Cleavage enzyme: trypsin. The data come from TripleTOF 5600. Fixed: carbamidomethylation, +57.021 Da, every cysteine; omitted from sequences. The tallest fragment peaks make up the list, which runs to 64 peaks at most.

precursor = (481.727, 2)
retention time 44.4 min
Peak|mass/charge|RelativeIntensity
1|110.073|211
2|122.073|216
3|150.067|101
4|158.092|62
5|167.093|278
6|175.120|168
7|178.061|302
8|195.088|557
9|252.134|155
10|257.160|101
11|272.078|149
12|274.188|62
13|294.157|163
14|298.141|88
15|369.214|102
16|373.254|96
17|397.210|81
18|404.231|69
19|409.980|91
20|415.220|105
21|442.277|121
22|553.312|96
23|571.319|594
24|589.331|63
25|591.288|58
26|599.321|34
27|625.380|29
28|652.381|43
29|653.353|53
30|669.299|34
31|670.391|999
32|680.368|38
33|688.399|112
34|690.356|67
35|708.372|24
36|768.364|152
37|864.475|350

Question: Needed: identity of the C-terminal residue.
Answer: Arginine, symbol R.

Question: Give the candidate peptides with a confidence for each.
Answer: GHVES(+79.97)VVR (very strong)

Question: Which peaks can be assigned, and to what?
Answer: 110.073 [imm H]; 158.092 [y1-NH3]; 167.093 [a2]; 175.120 [y1]; 195.088 [b2]; 257.160 [y2-NH3]; 274.188 [y2]; 294.157 [b3]; 373.254 [y3]; 404.231 [y7-H3PO4²⁺]; 442.277 [y4-H3PO4]; 571.319 [y5-H3PO4]; 591.288 [b6-H3PO4]; 669.299 [y5]; 670.391 [y6-H3PO4]; 690.356 [b7-H3PO4]; 768.364 [y6]

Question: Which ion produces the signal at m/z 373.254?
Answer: The peak at m/z 373.254 comes from y3, that is, the last 3 residues (VVR), charge 1+.